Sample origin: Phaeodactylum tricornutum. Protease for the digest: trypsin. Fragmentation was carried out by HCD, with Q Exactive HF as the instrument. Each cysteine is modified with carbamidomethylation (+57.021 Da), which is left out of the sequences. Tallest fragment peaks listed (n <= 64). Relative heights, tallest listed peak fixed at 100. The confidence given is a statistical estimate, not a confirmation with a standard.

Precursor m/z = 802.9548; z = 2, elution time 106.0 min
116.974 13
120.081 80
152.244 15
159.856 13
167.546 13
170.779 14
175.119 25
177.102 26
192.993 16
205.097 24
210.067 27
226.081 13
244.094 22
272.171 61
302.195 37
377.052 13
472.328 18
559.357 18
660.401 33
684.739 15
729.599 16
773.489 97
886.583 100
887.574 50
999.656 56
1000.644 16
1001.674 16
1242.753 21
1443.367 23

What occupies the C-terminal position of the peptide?
It is arginine (R).

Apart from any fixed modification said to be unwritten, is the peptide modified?
No.

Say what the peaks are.
120.081 imm. F, 175.119 y1, 177.102 a2, 205.097 b2, 226.081 int NE-H2O, 244.094 int NE, 472.328 y4, 559.357 y5, 660.401 y6, 773.489 y7, 886.583 y8, 999.656 y9, 1242.753 y11

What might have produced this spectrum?
GFGTNELLLTSALIR - 0.99

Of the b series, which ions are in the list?
b2.